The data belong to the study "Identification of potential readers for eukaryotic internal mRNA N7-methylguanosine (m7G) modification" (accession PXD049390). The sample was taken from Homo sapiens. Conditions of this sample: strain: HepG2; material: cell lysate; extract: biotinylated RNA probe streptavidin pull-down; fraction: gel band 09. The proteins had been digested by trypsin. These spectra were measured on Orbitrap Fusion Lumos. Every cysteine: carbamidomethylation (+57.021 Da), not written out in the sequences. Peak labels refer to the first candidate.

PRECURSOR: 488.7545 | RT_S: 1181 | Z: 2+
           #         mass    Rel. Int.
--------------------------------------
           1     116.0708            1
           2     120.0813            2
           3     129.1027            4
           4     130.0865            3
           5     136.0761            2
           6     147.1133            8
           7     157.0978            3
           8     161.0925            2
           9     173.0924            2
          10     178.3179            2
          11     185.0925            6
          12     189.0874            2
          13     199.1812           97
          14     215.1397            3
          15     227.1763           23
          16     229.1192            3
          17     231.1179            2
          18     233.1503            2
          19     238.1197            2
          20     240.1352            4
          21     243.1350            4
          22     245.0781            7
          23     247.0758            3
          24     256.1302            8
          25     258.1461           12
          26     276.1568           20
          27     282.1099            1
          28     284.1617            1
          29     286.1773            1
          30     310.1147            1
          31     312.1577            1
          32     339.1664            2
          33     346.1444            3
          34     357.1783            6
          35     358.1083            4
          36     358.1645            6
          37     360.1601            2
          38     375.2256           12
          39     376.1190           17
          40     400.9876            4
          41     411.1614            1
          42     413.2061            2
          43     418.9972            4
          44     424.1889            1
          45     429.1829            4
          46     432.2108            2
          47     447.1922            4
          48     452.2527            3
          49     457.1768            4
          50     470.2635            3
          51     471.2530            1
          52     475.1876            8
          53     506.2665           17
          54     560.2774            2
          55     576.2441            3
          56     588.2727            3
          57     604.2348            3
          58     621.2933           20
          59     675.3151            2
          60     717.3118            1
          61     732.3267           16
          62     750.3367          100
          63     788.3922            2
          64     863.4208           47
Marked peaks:
* 147.1133 = y1
* 276.1568 = y2
* 375.2256 = y3
* 506.2665 = y4
* 621.2933 = y5
* 750.3367 = y6
* 863.4208 = y7
* 432.2108 = y7^2
* 227.1763 = b2
* 129.1027 = y1-H2O
* 130.0865 = y1-NH3
* 258.1461 = y2-H2O
* 732.3267 = y6-H2O
* 199.1812 = a2
* 215.1397 = internal LE-CO
* 229.1192 = internal VE
* 231.1179 = internal MV
* 243.1350 = internal LE
* 245.0781 = internal ED
* 247.0758 = internal DM
* 346.1444 = internal DMV
* 358.1083 = internal EDM-H2O
* 358.1645 = internal LED
* 360.1601 = internal MVE
* 376.1190 = internal EDM
* 475.1876 = internal EDMV
Proposed peptide: LLEDMVEK 99%
Molecular formula: C42H73N9O15S; Monoisotopic mass: 975.4947 Da; Error: -0.2 ppm; Protein: Mammaglobin-B (SCGB2A1, O75556); Organism: Homo sapiens; Neutral mass: 975.494 Da; Order taken from the database: none